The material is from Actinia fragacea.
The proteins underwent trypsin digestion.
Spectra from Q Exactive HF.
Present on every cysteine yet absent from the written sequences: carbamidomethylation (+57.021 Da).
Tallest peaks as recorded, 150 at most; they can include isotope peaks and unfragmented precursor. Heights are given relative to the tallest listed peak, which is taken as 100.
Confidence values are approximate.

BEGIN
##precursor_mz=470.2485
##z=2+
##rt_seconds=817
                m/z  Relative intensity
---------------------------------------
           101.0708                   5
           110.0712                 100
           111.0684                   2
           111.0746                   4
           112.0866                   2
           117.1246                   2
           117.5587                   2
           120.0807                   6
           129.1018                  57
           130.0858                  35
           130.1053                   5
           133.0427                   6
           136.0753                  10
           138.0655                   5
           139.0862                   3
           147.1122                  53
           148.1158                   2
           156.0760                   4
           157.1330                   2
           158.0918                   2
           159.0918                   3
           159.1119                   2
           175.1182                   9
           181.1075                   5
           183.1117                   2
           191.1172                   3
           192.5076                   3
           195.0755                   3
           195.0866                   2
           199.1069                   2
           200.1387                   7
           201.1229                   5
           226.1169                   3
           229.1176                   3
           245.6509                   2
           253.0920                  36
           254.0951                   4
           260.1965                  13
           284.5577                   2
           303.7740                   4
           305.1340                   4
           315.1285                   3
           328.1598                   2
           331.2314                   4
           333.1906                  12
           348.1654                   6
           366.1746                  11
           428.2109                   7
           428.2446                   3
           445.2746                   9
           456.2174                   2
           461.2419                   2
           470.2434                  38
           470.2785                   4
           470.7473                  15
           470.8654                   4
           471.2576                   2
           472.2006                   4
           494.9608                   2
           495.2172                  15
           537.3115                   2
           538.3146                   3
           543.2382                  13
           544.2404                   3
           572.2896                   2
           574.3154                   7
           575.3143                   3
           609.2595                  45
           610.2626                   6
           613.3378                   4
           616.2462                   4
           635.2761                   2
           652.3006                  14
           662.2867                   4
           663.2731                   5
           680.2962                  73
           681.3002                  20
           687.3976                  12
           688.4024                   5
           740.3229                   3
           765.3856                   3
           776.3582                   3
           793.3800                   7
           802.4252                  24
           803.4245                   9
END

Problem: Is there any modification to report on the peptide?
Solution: No, nothing to report.

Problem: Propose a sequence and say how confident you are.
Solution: HDIENAIK, confident, 99%

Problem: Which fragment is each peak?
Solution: 110.0712 is imm. H, 111.0746 is imm. H M+1, 129.1018 is y1-H2O, 130.0858 is y1-NH3, 130.1053 is y1-H2O M+1, 147.1122 is y1, 148.1158 is y1 M+1, 201.1229 is int(DI-CO), 229.1176 is int(DI), 253.0920 is b2, 254.0951 is b2 M+1, 260.1965 is y2, 305.1340 is b5(2+), 315.1285 is int(ENA), 331.2314 is y3, 348.1654 is b3-H2O, 366.1746 is b3, 428.2109 is int(IENA), 428.2446 is y4-NH3, 445.2746 is y4, 461.2419 is precursor-H2O(2+), 470.2434 is precursor(2+), 470.7473 is precursor(2+) M+1, 472.2006 is int(DIEN), 495.2172 is b4, 574.3154 is y5, 575.3143 is y5 M+1, 609.2595 is b5, 610.2626 is b5 M+1, 652.3006 is a6, 662.2867 is b6-H2O, 663.2731 is b6-NH3, 680.2962 is b6, 681.3002 is b6 M+1, 687.3976 is y6, 688.4024 is y6 M+1, 765.3856 is a7, 776.3582 is b7-NH3, 793.3800 is b7, 802.4252 is y7, 803.4245 is y7 M+1